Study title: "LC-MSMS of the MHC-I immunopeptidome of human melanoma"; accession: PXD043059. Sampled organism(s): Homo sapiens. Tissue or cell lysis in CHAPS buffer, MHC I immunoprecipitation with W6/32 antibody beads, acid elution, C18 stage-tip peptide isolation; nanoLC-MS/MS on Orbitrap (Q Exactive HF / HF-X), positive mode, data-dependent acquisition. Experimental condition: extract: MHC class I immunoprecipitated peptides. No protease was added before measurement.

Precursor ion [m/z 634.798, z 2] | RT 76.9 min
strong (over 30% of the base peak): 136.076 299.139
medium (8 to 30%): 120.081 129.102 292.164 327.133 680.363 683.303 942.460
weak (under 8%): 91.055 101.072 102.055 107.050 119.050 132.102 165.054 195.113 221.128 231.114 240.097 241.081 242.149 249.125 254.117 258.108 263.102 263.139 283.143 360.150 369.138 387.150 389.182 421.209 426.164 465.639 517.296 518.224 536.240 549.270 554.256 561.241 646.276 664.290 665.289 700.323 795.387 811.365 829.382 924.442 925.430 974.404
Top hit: YYFDYKEQL [99%]
Modifications: none
Molecular formula: C62H81N11O18
Monoisotopic mass: 1267.5761 Da
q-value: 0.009
Source protein: 26S proteasome non-ATPase regulatory subunit 8 (PSMD8, P48556)
Protein's organism: Homo sapiens
Observed mass: 1267.581 Da
Stretches of unproven order: K6-Q8
Fragment ions: 101.072 immonium Q; 102.055 immonium E; 120.081 immonium F; 132.102 y1+; 136.076 immonium Y; 240.097 int. EQ-H2O; 242.149 y2-H2O+; 258.108 int. EQ; 263.102 int. FD; 292.164 int. YK; 299.139 a2+; 327.133 b2+; 421.209 int. YKE; 426.164 int. YFD; 517.296 y4+; 549.270 int. YKEQ; 680.363 y5+; 795.387 y6+; 924.442 y7-H2O+; 925.430 y7-NH3+; 942.460 y7+